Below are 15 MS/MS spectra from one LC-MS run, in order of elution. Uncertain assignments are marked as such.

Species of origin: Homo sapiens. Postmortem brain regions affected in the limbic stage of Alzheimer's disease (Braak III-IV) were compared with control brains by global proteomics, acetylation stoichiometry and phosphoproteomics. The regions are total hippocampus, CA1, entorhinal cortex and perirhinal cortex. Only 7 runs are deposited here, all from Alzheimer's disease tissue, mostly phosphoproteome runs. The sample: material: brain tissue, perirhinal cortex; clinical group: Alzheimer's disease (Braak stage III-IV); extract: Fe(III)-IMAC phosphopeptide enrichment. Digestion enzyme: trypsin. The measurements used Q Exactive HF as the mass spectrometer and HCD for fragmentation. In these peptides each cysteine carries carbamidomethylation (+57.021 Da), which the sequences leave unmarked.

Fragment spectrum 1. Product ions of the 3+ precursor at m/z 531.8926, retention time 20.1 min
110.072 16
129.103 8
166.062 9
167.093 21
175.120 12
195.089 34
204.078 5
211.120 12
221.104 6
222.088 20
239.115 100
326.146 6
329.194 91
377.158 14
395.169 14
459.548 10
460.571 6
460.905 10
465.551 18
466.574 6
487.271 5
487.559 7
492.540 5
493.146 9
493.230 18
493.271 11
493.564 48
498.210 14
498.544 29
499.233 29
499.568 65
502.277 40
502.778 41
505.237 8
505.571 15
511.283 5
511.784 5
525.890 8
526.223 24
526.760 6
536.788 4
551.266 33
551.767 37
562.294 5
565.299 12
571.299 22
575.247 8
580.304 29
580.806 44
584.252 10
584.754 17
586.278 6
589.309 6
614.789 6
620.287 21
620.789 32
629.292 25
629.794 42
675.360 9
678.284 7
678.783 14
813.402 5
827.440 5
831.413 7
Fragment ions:
ion	m/z
b2	239.115
y3	329.194
y10-H3PO4²⁺ isotope	502.778
y10-H3PO4²⁺	502.277
y10²⁺ isotope	551.767
y10²⁺	551.266
parent-H3PO4³⁺	499.233
y12-H3PO4²⁺	629.292
immonium H	110.072
y13³⁺	498.210
b4-H3PO4	395.169
y1	175.120
a2	211.120
b11-H3PO4²⁺	584.252
b4	493.146
parent-H2O³⁺	525.890
y12²⁺	678.284
b2-H2O	221.104
b3	326.146
Top candidate: THSS[Phospho]PPRAPSS[Phospho]PGR
Probability: 60%
Close rivals: THSS[Phospho]PPRAPS[Phospho]SPGR - 25%; something unlisted - 15%
Localization is not certain.
Organism: Homo sapiens

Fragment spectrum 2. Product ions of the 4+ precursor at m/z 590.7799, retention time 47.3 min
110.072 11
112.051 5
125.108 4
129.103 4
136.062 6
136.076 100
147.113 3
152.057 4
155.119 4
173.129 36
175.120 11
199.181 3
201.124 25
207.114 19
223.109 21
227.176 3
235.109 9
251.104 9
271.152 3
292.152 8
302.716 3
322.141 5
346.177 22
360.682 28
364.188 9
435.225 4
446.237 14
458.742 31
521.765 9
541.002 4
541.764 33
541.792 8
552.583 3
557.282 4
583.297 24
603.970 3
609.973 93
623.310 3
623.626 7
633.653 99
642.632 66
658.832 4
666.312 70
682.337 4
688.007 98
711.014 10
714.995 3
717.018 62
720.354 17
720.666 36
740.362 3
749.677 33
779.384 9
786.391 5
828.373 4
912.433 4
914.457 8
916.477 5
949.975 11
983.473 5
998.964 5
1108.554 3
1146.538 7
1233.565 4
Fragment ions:
ion	m/z
immonium Y	136.076
y19³⁺	666.312
y18³⁺	642.632
y20³⁺	720.666
a2	173.129
y21³⁺	749.677
y8²⁺	458.742
y6²⁺	360.682
b2	201.124
y5	583.297
b3-H2O	346.177
internal SY-CO	223.109
internal YA-CO	207.114
y6	720.354
y4	446.237
y1	175.120
immonium H	110.072
y19-H3PO4²⁺	949.975
y10-H3PO4²⁺	521.765
b3	364.188
internal SY	251.104
y15-H3PO4²⁺	779.384
internal YA	235.109
y18-H3PO4²⁺	914.457
y5²⁺	292.152
y17³⁺	623.626
y19²⁺	998.964
internal SYA	322.141
y8	916.477
y11-H3PO4²⁺	557.282
y15²⁺	828.373
y13-H3PO4²⁺	682.337
b4	435.225
y15³⁺	552.583
internal GGR	271.152
Top candidate: LSYAGGRPPSYAGS[Phospho]PVHHAAER
Probability: 99%
Bonds covered: 11 of 21 | Organism: Homo sapiens

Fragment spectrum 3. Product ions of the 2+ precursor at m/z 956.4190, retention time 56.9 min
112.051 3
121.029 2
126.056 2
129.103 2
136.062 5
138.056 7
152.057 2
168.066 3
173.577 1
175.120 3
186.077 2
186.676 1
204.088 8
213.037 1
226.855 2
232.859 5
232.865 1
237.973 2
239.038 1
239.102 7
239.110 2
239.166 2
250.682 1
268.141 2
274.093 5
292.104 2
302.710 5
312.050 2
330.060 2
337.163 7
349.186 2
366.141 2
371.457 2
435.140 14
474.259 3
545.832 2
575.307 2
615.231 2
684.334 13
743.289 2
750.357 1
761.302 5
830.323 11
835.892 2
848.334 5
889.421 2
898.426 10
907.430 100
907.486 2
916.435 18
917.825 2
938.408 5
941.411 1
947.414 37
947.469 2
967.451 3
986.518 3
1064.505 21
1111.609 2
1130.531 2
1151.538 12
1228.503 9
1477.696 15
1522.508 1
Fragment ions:
ion	m/z
parent-H3PO4²⁺	907.430
parent-H2O²⁺	947.414
y10	1064.505
y14	1477.696
b3	435.140
y6	684.334
y11	1151.538
b7-H2O	830.323
b11	1228.503
b3-H3PO4	337.163
b6	761.302
b7	848.334
y1	175.120
y9	967.451
b2	268.141
b6-H2O	743.289
b5-H2O	615.231
b11-H3PO4	1130.531
y3	349.186
b7-H3PO4	750.357
Top candidate: [Gln->pyro-Glu]-QRS[Phospho]PTQSPPADTSFSSR
Probability: 99%
Bonds covered: 8 of 16 | Organism: Homo sapiens

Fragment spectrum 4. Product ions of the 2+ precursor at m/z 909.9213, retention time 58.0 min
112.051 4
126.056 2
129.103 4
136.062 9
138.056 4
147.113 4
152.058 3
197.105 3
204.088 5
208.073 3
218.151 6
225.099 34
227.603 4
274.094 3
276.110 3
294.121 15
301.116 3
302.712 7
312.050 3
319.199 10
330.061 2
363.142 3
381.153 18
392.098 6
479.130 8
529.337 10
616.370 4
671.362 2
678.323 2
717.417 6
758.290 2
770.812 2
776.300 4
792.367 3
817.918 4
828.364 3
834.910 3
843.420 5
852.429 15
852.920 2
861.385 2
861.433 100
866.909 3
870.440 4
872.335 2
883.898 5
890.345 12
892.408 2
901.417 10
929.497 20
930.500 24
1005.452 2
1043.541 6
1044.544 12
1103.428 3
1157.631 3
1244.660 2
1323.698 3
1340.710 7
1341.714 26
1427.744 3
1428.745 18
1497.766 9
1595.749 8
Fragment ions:
ion	m/z
b2	225.099
y9 isotope	930.500
y9	929.497
b4-H3PO4	381.153
b3-H3PO4	294.121
b8	890.345
y3	319.199
y5	529.337
b4	479.130
y13	1340.710
y7	717.417
y2	218.151
y10	1043.541
b3	392.098
b7	776.300
y1-H2O	129.103
y6	616.370
y1	147.113
b8-H3PO4	792.367
y14	1427.744
a2	197.105
b7-H2O	758.290
b7-H3PO4	678.323
b8-H2O	872.335
Top candidate: SHS[Phospho]SPSLNPDTSPITAK
Probability: 98%
Bonds covered: 11 of 16 | Organism: Homo sapiens

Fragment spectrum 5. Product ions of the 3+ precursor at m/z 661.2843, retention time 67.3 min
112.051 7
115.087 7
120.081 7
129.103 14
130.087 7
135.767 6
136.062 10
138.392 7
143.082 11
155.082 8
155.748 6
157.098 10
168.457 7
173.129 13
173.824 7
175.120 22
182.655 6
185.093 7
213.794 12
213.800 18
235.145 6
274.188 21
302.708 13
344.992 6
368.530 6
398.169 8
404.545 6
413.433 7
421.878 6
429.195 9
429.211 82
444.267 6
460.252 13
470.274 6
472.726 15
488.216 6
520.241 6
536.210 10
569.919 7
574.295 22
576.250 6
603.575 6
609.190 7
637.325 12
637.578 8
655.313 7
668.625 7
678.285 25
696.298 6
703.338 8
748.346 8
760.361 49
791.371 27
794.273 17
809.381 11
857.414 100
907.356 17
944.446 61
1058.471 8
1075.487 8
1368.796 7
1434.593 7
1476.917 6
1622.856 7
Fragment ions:
ion	m/z
y8	857.414
y8²⁺	429.211
y9	944.446
y7	760.361
y1	175.120
y5	574.295
y2	274.188
b9	907.356
b8	794.273
y9²⁺	472.726
y4	460.252
b9-H3PO4	809.381
b2	143.082
internal SP-CO	157.098
y6	703.338
internal PG	155.082
y10	1075.487
internal PDGQ	398.169
a2	115.087
internal SP	185.093
b6	609.190
b8-H3PO4	696.298
Top candidate: AASS[Phospho]PDGQLMSPGENGEVR
Probability: 80%
Close rivals: AAS[Phospho]SPDGQLMSPGENGEVR - 20%
Localization is not certain.
Organism: Homo sapiens

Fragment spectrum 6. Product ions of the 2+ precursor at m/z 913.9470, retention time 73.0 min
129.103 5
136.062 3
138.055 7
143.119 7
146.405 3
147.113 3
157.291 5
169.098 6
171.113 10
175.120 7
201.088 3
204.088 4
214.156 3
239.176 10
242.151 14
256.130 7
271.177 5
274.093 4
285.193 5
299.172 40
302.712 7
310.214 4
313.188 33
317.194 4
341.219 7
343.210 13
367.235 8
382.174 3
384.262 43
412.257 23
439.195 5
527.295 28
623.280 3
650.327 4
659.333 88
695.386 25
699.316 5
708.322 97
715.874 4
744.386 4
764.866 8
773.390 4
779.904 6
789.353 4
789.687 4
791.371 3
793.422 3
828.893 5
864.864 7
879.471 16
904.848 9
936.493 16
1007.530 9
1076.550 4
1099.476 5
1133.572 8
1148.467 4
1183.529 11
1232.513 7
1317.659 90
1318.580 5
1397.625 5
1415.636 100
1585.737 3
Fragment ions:
ion	m/z
y15	1415.636
y15²⁺	708.322
y15-H3PO4	1317.659
y15-H3PO4²⁺	659.333
a5	384.262
b4	299.172
y5	527.295
y7	695.386
b5	412.257
y10	936.493
y9	879.471
b3	242.151
y3	343.210
b2	171.113
y11	1007.530
y16²⁺	764.866
y13-H3PO4	1133.572
y1	175.120
internal VAGL	341.219
a2	143.119
internal SPA	256.130
internal PA	169.098
y18-H3PO4²⁺	779.904
y18²⁺	828.893
y14	1318.580
y15-H2O²⁺	699.316
a4	271.177
y17-H3PO4²⁺	744.386
y16-H3PO4²⁺	715.874
y12-H3PO4	1076.550
y17	1585.737
b10-H3PO4	793.422
a3	214.156
Top candidate: AVAGLPSGS[Phospho]AGPSPAPSPAR
Probability: 95%
Bonds covered: 12 of 19 | Organism: Homo sapiens

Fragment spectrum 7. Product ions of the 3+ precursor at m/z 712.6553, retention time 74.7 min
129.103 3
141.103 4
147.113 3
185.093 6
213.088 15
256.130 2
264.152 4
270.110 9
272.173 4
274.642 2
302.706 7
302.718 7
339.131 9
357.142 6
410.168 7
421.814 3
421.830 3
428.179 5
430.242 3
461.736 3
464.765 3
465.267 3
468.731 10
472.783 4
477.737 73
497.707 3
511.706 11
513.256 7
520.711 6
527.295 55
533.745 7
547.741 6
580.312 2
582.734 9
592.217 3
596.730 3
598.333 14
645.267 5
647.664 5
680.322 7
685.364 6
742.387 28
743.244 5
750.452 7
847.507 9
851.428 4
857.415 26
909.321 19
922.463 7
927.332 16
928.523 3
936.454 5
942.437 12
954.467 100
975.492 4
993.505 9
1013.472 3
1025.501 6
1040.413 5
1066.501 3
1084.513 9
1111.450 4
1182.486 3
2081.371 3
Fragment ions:
ion	m/z
y10	954.467
y10²⁺	477.737
y5	527.295
y8	742.387
y9	857.415
b9-H2O	909.321
b9	927.332
internal PD	213.088
y6	598.333
b10-H3PO4	942.437
y10-H2O²⁺	468.731
internal PDG	270.110
b12-H3PO4	1084.513
y11²⁺	513.256
y11	1025.501
internal PDGS	357.142
y7	685.364
internal PS	185.093
b7-H3PO4	645.267
y10-H2O	936.454
internal PDGSA	428.179
b10	1040.413
b7	743.244
b11	1111.450
y5²⁺	264.152
y2	272.173
b11-H3PO4	1013.472
b12	1182.486
y4	430.242
internal APS	256.130
Top candidate: LSGSCS[Phospho]APSLAAPDGSAPSAPR
Probability: 45%
Close rivals: LSGS[Phospho]CSAPSLAAPDGSAPSAPR - 30%; LS[Phospho]GSCSAPSLAAPDGSAPSAPR - 25%
Localization is not certain.
Organism: Homo sapiens

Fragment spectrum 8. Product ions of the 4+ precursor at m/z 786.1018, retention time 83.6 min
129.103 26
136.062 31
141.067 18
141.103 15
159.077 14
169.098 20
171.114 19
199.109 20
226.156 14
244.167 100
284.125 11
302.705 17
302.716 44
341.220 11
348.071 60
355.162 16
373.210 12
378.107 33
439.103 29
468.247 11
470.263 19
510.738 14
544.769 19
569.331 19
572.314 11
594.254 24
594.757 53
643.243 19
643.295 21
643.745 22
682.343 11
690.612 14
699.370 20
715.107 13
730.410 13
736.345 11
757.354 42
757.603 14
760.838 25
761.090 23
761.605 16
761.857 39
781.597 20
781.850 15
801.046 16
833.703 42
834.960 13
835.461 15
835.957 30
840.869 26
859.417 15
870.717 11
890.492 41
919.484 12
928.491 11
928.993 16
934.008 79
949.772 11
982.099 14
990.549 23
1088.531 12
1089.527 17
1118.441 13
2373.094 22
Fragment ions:
ion	m/z
y2	244.167
y21³⁺	833.703
parent-H3PO4⁴⁺ isotope	761.857
y1-H2O	129.103
y14²⁺	840.869
y26⁴⁺	760.838
y26⁴⁺ isotope	761.090
b6	643.295
parent-H2O⁴⁺	781.597
b2	199.109
a2	171.114
y5	569.331
parent-H3PO4⁴⁺	761.605
parent-NH3⁴⁺	781.850
y2-H2O	226.156
y3	373.210
b13-H3PO4²⁺	682.343
Top candidate: TPDSLEPS[Phospho]PLKESPCRDSLES[Phospho]SPVEPK
Probability: 15%
Close rivals: TPDSLEPS[Phospho]PLKESPCRDSLESS[Phospho]PVEPK - 15%; TPDSLEPSPLKES[Phospho]PCRDSLES[Phospho]SPVEPK - 10%; TPDSLEPSPLKES[Phospho]PCRDSLESS[Phospho]PVEPK - 10%; something unlisted - 50%
Localization is not certain.

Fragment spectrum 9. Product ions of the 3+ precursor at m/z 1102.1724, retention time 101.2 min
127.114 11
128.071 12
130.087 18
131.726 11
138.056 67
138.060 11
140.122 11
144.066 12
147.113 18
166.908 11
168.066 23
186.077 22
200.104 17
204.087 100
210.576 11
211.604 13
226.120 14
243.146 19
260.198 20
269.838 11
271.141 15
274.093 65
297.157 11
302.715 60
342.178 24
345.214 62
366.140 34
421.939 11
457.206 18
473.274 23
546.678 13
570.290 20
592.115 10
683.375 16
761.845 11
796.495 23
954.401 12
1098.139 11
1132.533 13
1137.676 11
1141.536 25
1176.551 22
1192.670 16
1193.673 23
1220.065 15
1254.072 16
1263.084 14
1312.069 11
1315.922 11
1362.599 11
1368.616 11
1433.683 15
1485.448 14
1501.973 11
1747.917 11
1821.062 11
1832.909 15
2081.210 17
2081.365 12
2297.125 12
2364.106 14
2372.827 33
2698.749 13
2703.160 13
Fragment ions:
ion	m/z
y3	345.214
b5	342.178
y4	473.274
y7	796.495
b7	570.290
a4	243.146
y1-NH3	130.087
y1	147.113
b6	457.206
b3	200.104
b8	683.375
y12	1192.670
b4	271.141
y22-NH3²⁺	1132.533
Top candidate: GAAAADLLSSS[Phospho]PESQHGGTQS[Phospho]PGGGQPLLQPTK
Probability: 30%
Close rivals: GAAAADLLSS[Phospho]SPESQHGGTQS[Phospho]PGGGQPLLQPTK - 15%; GAAAADLLS[Phospho]SSPESQHGGTQS[Phospho]PGGGQPLLQPTK - 10%; GAAAADLLSSSPESQHGGT[Phospho]QS[Phospho]PGGGQPLLQPTK - 10%; something unlisted - 35%
Localization is not certain.

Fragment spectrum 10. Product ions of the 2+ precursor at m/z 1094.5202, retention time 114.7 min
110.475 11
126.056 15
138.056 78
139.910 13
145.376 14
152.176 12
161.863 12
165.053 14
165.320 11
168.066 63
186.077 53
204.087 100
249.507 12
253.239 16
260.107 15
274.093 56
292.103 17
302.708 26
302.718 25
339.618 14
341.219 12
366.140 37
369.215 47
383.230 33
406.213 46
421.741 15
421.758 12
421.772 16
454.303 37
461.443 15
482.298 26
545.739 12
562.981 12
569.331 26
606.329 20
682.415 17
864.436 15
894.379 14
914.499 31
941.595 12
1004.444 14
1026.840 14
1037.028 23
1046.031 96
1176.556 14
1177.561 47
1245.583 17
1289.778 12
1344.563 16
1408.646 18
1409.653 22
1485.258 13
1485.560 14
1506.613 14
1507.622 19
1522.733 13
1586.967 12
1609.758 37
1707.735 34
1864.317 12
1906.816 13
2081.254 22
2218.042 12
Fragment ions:
ion	m/z
y3	406.213
a5	454.303
b4	383.230
b9-H3PO4	914.499
b5	482.298
b6	569.331
y12-H3PO4 isotope	1409.653
y5	606.329
y12 isotope	1507.622
y12-H3PO4	1408.646
b7	682.415
y11-H3PO4	1245.583
y12	1506.613
y10	1176.556
Top candidate: LPTAVSLYS[Phospho]PTDEQSIMQK
Probability: 90%
Bonds covered: 7 of 18 | Organism: Homo sapiens

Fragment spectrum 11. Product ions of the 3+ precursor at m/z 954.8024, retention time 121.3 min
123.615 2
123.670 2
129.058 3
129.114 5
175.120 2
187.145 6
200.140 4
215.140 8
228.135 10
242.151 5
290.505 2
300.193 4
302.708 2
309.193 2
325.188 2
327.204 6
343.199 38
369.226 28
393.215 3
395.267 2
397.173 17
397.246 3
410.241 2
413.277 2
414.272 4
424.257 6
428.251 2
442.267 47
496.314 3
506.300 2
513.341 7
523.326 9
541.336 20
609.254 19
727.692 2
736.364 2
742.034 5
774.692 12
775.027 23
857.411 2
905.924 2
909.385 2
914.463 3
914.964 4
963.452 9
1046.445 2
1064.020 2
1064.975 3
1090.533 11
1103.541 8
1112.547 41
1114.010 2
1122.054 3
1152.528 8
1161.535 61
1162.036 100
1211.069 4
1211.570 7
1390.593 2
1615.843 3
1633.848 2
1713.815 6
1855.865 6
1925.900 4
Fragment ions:
ion	m/z
y22²⁺ isotope	1162.036
y22²⁺	1161.535
b4	442.267
y22-H3PO4²⁺	1112.547
b3	343.199
y3	369.226
b5	541.336
internal PPSDPD	609.254
internal PPSD	397.173
internal QV	228.135
b5-H2O	523.326
y18²⁺	963.452
b2	215.140
y22-H2O²⁺	1152.528
y23²⁺ isotope	1211.570
a5	513.341
b4-H2O	424.257
internal QVV	327.204
y16	1713.815
a2	187.145
internal LQ	242.151
immonium R	129.114
internal QV-CO	200.140
y23²⁺	1211.069
y18	1925.900
a4	414.272
y18-H3PO4²⁺ isotope	914.964
y16-H3PO4	1615.843
y18-H3PO4²⁺	914.463
y9	909.385
y16²⁺	857.411
y1	175.120
internal PLLA	395.267
b3-H2O	325.188
y21-H3PO4²⁺	1064.020
y13	1390.593
y10	1046.445
y17-H2O²⁺	905.924
Top candidate: TLQVVPPSDPDPLLASWHGGTGTS[Phospho]PPR
Probability: 75%
Close rivals: TLQVVPPSDPDPLLASWHGGTGT[Phospho]SPPR - 10%; TLQVVPPSDPDPLLASWHGGT[Phospho]GTSPPR - 5%
Localization is not certain.
Organism: Homo sapiens

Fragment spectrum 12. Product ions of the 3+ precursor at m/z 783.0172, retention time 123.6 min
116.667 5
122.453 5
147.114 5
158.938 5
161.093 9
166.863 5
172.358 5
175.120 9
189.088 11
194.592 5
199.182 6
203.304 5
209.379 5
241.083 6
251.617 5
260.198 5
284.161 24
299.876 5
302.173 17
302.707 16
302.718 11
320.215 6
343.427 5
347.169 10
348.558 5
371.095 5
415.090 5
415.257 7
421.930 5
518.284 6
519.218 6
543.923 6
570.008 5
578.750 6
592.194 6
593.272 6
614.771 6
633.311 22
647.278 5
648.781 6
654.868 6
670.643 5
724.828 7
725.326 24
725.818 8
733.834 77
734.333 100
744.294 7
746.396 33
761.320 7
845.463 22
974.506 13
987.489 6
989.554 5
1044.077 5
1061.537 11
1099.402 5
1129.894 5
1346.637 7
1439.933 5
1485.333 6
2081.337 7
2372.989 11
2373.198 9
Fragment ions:
ion	m/z
y6	746.396
b3-H2O	284.161
y5	633.311
y7	845.463
b3	302.173
y8	974.506
y9	1061.537
b2	189.088
a2	161.093
b4	415.257
y12-H3PO4	1346.637
y4	518.284
y2	260.198
y1	147.114
Top candidate: TSLITEEEDS[Phospho]TSEVLDEELK
Probability: 70%
Close rivals: TSLITEEEDST[Phospho]SEVLDEELK - 20%; TSLIT[Phospho]EEEDSTSEVLDEELK - 5%
Localization is not certain.
Organism: Homo sapiens

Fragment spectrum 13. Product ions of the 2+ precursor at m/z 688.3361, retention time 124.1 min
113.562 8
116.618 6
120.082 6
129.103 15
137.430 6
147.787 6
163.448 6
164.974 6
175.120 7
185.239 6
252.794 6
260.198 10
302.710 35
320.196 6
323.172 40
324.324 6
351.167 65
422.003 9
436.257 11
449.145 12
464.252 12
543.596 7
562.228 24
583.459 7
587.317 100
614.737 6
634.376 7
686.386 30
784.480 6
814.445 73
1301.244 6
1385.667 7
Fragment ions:
ion	m/z
y5	587.317
y7	814.445
b4-H3PO4	351.167
y6	686.386
b5	562.228
b4	449.145
b5-H3PO4	464.252
y1	175.120
Top candidate: [Gln->pyro-Glu]-QGS[Phospho]LIQVPSVER
Probability: 90%
Bonds covered: 5 of 11 | Organism: Homo sapiens

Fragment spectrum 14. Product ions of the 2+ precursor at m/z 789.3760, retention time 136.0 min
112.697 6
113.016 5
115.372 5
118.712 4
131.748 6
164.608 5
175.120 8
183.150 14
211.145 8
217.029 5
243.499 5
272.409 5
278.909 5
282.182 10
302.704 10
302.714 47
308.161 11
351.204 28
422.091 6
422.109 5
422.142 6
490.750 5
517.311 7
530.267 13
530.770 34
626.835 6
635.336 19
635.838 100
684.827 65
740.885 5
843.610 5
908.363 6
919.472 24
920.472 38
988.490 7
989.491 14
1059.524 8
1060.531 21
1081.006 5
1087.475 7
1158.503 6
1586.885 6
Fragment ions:
ion	m/z
y9	919.472
y13-H3PO4²⁺	635.336
y11-H3PO4²⁺	530.267
b3	308.161
y1	175.120
y11-H3PO4	1059.524
y10-H3PO4	988.490
y5	517.311
Top candidate: [Gln->pyro-Glu]-QVPLAS[Phospho]PSSMSAALR
Probability: 99%
Bonds covered: 4 of 14 | Organism: Homo sapiens

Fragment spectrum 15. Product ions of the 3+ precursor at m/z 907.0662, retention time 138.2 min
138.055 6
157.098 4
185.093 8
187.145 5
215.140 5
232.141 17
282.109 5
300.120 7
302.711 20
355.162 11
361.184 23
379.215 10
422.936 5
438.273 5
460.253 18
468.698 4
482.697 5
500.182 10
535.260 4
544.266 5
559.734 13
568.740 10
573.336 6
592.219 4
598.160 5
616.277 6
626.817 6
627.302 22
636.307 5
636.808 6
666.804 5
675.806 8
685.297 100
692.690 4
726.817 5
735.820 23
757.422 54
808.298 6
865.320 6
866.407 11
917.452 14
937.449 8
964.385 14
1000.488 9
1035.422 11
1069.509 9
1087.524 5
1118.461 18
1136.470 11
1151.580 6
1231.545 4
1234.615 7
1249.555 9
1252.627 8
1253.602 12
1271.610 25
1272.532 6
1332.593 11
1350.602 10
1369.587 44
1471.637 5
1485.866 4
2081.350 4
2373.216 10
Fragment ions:
ion	m/z
y12²⁺	685.297
y7	757.422
y12	1369.587
y12-H3PO4	1271.610
y3	361.184
y13²⁺	735.820
y4	460.253
b11-H2O	1118.461
y2	232.141
y8	917.452
b9	964.385
y24-H3PO4²⁺	1253.602
b9-H3PO4	866.407
b11	1136.470
b10	1035.422
b13-H2O	1332.593
b5-H3PO4	500.182
y7²⁺	379.215
b13	1350.602
b12	1249.555
y9-H3PO4	1000.488
b13-H3PO4	1252.627
a2	185.093
b10-H3PO4	937.449
b3	300.120
b7	808.298
y11	1272.532
y5	573.336
y12-H3PO4²⁺ isotope	636.808
b8	865.320
b12-H3PO4	1151.580
y10-H3PO4²⁺	544.266
y13-H2O²⁺	726.817
internal TL-CO	187.145
b3-H2O	282.109
internal TL	215.140
b5	598.160
y10-H3PO4	1087.524
y12-H3PO4²⁺	636.307
internal PLGVA	438.273
internal GV	157.098
b12-H2O	1231.545
Top candidate: DPSMS[Phospho]PLGVATLTPSST[Phospho]CPSLVEGR
Probability: 80%
Close rivals: DPSMS[Phospho]PLGVATLTPSS[Phospho]TCPSLVEGR - 15%
Localization is not certain.
Organism: Homo sapiens